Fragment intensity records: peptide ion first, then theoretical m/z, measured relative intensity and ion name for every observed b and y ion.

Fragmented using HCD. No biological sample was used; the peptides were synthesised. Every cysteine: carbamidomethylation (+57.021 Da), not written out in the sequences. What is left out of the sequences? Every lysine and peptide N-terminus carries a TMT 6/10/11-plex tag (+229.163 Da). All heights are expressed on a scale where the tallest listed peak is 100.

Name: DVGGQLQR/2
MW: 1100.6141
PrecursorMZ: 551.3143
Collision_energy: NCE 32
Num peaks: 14
175.119 78 y1
303.178 7 y2
345.197 63 b1
416.262 12 y3
444.266 27 b2
501.287 14 b3
544.320 3 y4
558.308 18 b4
601.342 4 y5
658.363 44 y6
686.367 100 b5
757.432 84 y7
799.451 72 b6
927.510 56 b7

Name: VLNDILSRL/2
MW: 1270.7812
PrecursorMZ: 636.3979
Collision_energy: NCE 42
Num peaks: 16
132.102 1 y1
288.203 5 y2
329.239 39 b1
375.235 8 y3
442.323 15 b2
488.319 32 y4
556.366 13 b3
570.851 10 b8(2+)
601.403 43 y5
671.393 100 b4
716.430 4 y6
784.477 26 b5
830.473 16 y7
897.561 8 b6
943.557 14 y8
984.593 4 b7

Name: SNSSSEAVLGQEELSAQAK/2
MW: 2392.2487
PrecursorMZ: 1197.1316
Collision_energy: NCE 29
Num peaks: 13
376.276 60 y1
447.313 40 y2
575.371 20 y3
646.409 20 y4
733.441 40 y5
821.384 40 b6
846.525 20 y6
892.421 60 b7
975.567 20 y7
991.489 100 b8
1104.573 100 b9
1289.690 80 y10
1402.774 60 y11

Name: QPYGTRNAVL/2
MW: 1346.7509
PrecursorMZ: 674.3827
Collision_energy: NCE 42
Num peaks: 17
132.102 3 y1
231.170 17 y2
358.229 100 b1
365.714 2 y7(2+)
455.282 3 b2
466.761 10 b6(2+)
523.783 7 b7(2+)
559.301 6 b8(2+)
572.352 4 y5
608.835 2 b9(2+)
618.345 29 b3
673.399 1 y6
675.366 15 b4
730.421 5 y7
776.414 6 b5
893.484 4 y8
990.537 35 y9

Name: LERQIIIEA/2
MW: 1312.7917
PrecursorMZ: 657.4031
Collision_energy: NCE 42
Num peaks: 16
219.098 7 y2
332.182 3 y3
343.254 19 b1
378.732 91 b4(2+)
435.274 100 b5(2+)
472.297 24 b2
491.816 95 b6(2+)
548.358 31 b7(2+)
612.879 20 b8(2+)
628.398 25 b3
756.457 9 b4
842.509 11 y7
869.541 19 b5
971.552 5 y8
982.625 16 b6
1095.709 2 b7

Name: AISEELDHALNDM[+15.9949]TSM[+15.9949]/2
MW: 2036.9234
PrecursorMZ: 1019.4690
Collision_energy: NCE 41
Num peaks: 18
166.053 9 y1
253.085 12 y2
301.207 29 b1
354.133 2 y3
414.291 22 b2
501.168 1 y4
501.323 12 b3
562.793 61 b8(2+)
598.311 31 b9(2+)
630.366 22 b4
654.854 7 b10(2+)
711.875 3 b11(2+)
759.409 43 b5
769.388 8 b12(2+)
872.493 16 b6
987.520 100 b7
1124.578 8 b8
1195.616 2 b9

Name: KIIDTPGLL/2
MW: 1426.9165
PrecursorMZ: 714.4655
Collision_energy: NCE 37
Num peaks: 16
132.102 1 y1
245.186 7 y2
302.207 1 y3
399.260 16 y4
464.815 100 b4(2+)
500.308 2 y5
515.339 27 b5(2+)
563.865 7 b6(2+)
587.428 10 b1
592.376 64 b7(2+)
648.918 12 b8(2+)
700.512 5 b2
813.596 3 b3
928.623 20 b4
1029.671 7 b5
1183.745 3 b7

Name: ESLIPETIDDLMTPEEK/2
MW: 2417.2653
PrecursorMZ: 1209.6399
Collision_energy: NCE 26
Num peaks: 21
359.213 5 b1
376.276 7 y1
446.245 3 b2
505.318 5 y2
559.329 20 b3
672.413 100 b4
731.414 28 y4
832.461 9 y5
873.937 3 y13(2+)
898.508 4 b6
963.502 4 y6
999.556 2 b7
1076.586 10 y7
1112.640 2 b8
1191.613 7 y8
1227.667 4 b9
1306.640 3 y9
1342.694 5 b10
1455.778 1 b11
1687.866 2 b13
1746.867 5 y13

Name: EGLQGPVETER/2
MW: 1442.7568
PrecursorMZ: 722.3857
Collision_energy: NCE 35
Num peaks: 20
175.119 100 y1
304.162 9 y2
359.213 46 b1
405.209 37 y3
416.234 33 b2
529.318 31 b3
534.252 5 y4
633.320 1 y5
657.377 29 b4
714.398 40 b5
730.373 7 y6
787.394 15 y7
811.451 2 b6
910.520 8 b7
915.453 6 y8
1028.537 2 y9
1039.562 8 b8
1085.559 14 y10
1140.610 1 b9
1269.652 4 b10

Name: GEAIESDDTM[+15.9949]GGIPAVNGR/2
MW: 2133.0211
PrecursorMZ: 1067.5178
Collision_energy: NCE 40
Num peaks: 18
175.119 29 y1
232.140 14 y2
287.192 34 b1
346.183 17 y3
416.234 94 b2
445.252 12 y4
487.271 100 b3
516.289 5 y5
600.355 62 b4
613.342 69 y6
726.426 8 y7
729.398 61 b5
783.447 14 y8
816.430 15 b6
840.469 33 y9
931.457 46 b7
1046.484 55 b8
1147.532 14 b9

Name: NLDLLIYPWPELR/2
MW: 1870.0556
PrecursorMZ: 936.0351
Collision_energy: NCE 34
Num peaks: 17
175.119 27 y1
288.203 39 y2
344.213 39 b1
457.297 17 b2
514.298 17 y4
572.324 100 b3
685.408 43 b4
797.430 49 y6
798.492 69 b5
911.576 61 b6
960.494 38 y7
1073.578 21 y8
1074.640 47 b7
1186.662 25 y9
1299.746 43 y10
1414.773 13 y11
1527.857 13 y12